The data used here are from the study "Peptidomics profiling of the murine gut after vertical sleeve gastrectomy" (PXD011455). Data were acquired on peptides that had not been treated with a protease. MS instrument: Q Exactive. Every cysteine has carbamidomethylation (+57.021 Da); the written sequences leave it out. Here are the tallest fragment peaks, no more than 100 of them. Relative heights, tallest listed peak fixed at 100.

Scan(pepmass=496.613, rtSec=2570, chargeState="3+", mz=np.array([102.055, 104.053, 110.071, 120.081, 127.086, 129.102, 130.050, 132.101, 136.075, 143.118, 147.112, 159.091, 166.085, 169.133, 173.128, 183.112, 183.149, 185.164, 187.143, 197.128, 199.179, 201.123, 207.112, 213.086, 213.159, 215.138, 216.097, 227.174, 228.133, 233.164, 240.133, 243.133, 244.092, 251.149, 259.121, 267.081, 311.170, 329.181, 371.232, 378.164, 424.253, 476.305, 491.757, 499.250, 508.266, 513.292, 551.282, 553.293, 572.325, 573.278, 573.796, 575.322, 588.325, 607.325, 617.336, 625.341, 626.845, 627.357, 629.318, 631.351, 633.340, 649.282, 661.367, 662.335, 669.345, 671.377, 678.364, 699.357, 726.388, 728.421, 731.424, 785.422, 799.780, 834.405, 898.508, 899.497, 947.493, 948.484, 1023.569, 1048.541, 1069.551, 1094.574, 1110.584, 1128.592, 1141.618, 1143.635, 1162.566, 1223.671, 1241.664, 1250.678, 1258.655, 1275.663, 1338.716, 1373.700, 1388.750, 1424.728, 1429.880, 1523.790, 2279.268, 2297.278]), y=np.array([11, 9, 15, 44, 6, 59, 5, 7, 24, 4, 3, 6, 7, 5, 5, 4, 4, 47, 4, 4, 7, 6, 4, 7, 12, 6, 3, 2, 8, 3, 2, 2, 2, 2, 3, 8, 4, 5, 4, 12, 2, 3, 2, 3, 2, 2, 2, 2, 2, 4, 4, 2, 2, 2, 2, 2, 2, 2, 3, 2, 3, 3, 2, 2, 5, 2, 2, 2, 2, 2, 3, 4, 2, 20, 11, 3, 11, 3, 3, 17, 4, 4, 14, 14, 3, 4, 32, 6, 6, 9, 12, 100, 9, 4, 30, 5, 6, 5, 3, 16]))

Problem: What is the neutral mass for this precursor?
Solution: By the relation M = (m/z − 1.00728) × 3, M is 1486.817 Da.

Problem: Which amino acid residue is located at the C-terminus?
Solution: The residue is phenylalanine (F).

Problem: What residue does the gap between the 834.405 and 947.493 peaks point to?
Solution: The difference is 113.088, which corresponds to leucine or isoleucine (L/I), residue mass 113.084.

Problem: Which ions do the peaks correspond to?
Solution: 166.085: y1; 378.164: y3; 834.405: y7; 947.493: y8; 1048.541: y9; 1162.566: y10; 1275.663: y11; 1388.750: y12; 213.159: b2; 573.278: y10-NH3++; 185.164: a2; 187.143: internal TL-CO; 197.128: internal TL-H2O; 199.179: internal II-CO; 213.086: internal DP; 215.138: internal TL; 216.097: internal NT; 227.174: internal II; 228.133: internal IN; 311.170: internal INT-H2O; 329.181: internal INT; 120.081: immonium F

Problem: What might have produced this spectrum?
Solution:
#1 VIINTLGKRDPDF (confidence 0.99)

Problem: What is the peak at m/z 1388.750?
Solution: m/z 1388.750 corresponds to y12, i.e. the last 12 residues (IINTLGKRDPDF), charge 1+.

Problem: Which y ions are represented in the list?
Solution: y1, y3, y7, y8, y9, y10, y11 and y12.

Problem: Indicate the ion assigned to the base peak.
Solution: The signal at m/z 1275.663 corresponds to y11, namely the last 11 residues (INTLGKRDPDF), charge 1+.